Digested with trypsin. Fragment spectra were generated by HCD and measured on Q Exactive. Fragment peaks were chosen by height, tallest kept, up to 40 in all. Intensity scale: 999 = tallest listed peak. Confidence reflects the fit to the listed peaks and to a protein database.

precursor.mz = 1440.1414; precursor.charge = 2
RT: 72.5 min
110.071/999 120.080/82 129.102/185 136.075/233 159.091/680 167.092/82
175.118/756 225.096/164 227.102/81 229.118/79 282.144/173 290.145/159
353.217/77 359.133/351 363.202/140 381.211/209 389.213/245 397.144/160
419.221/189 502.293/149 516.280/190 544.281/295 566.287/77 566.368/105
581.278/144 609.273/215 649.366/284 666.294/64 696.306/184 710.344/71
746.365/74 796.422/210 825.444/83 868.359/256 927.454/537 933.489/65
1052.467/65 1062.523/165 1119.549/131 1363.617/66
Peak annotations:
y1 175.118
y2 290.145
y3 389.213
y4 502.293
y5 649.366
y6 796.422
y7 933.489
y8 1119.549
y10 1363.617
b3 359.133
b5 609.273
b6 696.306
b8 868.359
b10 1052.467
a5 581.278
int HS 225.096
int DI 229.118
int HSGD 397.144
H immonium 110.071
F immonium 120.080
Y immonium 136.075
W immonium 159.091
Peptide: DGWLHSGDIAYWDEDE(cam)HFFIVDR
Estimated confidence: 0.20
Alternatives: DGWLHSGDIAYWDED(cam)EHFFIVDR (confidence 0.20); DGWLHSGDLAYWDED(cam)EHFFIVDR (confidence 0.20); DGWLHSGDIAYWDE(cam)DEHFFIVDR (confidence 0.10)
Measured neutral mass: 2878.268 Da